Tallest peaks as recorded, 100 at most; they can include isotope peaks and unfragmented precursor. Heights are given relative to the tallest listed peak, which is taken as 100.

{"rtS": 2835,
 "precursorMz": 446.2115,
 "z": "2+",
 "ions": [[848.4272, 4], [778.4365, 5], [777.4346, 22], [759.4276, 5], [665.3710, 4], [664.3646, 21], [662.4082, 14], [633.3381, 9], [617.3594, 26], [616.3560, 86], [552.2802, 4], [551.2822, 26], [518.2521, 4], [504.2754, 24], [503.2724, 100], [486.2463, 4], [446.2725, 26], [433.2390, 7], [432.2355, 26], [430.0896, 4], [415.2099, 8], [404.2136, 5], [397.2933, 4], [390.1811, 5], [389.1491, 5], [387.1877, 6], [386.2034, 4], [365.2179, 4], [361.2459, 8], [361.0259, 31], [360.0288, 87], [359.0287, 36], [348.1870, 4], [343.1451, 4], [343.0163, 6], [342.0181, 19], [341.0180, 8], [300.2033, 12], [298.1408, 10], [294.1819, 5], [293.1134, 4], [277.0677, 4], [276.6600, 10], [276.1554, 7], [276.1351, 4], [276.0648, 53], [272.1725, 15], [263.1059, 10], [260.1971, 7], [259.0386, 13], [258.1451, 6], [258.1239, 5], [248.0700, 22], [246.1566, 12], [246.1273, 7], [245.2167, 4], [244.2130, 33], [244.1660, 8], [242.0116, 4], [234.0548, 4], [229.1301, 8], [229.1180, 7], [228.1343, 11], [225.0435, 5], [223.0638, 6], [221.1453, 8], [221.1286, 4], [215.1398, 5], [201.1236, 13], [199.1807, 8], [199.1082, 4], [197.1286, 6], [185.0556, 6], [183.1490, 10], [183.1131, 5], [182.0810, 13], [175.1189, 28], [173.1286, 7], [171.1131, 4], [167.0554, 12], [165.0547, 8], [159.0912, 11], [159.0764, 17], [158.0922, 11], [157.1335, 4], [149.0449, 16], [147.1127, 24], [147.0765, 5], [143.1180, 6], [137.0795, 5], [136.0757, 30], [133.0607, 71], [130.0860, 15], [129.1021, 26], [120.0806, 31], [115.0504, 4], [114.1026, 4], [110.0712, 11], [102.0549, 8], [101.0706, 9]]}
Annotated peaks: {"158.09": "y1-NH3+", "159.09": "imm. W", "175.12": "y1+", "229.13": "y2-NH3+", "246.16": "y2+", "248.07": "a2+", "276.06": "b2+", "389.15": "b3+", "415.21": "y3-NH3+", "432.24": "y3+", "433.24": "y3+ isotope", "486.25": "y4-NH3+", "503.27": "y4+", "504.28": "y4+ isotope", "616.36": "y5+", "617.36": "y5+ isotope"}
Proposed peptides:
1) DC[Carbamidomethyl]IAWAR	confident, 99%
Elemental formula: C38H58N12O11S; Share of listed intensity explained: 31%; Bonds covered: 5 of 6; Source protein: Ubiquitin-activating enzyme, putative (EHI_020270, C4M7T9); Residues: 656-662; Organism: Entamoeba histolytica; Residues whose order the peaks leave open: D1-C2

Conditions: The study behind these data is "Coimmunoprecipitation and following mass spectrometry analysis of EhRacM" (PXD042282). The origin of the sample is Entamoeba histolytica HM-1:IMSS. The sample: strain: HM-1:IMSS; material: trophozoites; genotype: empty vector (pEhEx-HA mock); treatment: DSP crosslinking; medium: BIS medium; extract: anti-HA co-immunoprecipitation eluate. Peptides were produced with trypsin as the protease. Measured on Orbitrap Fusion Lumos.